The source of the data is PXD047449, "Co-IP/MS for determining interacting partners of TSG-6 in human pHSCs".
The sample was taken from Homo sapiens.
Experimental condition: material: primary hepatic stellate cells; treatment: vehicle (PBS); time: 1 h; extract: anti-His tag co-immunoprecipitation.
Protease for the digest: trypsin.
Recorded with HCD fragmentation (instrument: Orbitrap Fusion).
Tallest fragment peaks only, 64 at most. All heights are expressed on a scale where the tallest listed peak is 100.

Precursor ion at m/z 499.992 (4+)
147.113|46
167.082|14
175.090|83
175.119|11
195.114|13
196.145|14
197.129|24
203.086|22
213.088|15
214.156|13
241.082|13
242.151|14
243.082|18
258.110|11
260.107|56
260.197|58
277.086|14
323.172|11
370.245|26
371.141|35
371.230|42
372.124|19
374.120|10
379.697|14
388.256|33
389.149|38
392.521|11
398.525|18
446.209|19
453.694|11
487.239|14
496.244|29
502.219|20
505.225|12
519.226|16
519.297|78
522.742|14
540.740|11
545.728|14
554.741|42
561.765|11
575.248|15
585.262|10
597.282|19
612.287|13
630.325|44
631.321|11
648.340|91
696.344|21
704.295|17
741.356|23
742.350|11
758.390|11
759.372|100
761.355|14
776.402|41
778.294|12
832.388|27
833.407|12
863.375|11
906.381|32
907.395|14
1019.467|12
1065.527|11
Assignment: AMKDEEKM[+15.9949]ELQEMQLK 0.50; alternatively AMKDEEKM[+15.9949]EIQEMQLK 0.50
I/L variants: identical fragment masses.
Fragment assignments (top candidate):
147.113: y1
175.090: a2
203.086: b2
214.156: internal LQ-CO
242.151: internal LQ
258.110: internal QE
260.107: internal MQ
260.197: y2
277.086: internal M[+15.9949]E
370.245: y3-H2O
371.141: internal QEM-H2O
371.230: y3-NH3
374.120: internal DEE
379.697: y6-H2O^2
388.256: y3
389.149: internal QEM
446.209: b4
502.219: internal KDEE
519.297: y4
545.728: b9-H2O^2
554.741: b9^2
575.248: b5
630.325: y5-H2O
631.321: y5-NH3
648.340: y5
704.295: b6
758.390: y6-H2O
759.372: y6-NH3
776.402: y6
832.388: b7